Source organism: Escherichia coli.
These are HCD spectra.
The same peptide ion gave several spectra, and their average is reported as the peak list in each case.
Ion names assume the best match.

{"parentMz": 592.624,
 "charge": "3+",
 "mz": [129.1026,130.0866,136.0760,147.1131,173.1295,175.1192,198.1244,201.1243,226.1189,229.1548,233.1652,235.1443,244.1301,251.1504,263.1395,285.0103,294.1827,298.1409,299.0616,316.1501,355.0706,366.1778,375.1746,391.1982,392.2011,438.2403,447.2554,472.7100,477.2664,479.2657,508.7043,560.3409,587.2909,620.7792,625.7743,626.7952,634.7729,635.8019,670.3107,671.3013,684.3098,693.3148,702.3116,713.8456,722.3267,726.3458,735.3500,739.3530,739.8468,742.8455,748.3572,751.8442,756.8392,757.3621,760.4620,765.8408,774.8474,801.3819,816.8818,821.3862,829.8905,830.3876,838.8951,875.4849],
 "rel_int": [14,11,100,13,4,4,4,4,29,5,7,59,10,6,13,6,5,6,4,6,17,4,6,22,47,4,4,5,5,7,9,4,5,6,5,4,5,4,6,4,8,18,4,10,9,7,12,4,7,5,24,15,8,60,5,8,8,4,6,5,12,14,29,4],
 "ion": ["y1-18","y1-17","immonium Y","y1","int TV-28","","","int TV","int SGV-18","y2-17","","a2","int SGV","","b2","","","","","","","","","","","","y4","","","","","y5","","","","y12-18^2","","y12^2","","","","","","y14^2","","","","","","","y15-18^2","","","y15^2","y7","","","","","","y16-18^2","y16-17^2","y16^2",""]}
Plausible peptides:
1. VYSGVVNSGDTVLNSVK with a potassium ion in place of a proton (+37.956 Da) (unlocalised)	99%
Source protein: Elongation factor G (fusA, P0A6M8)
Location: 338-354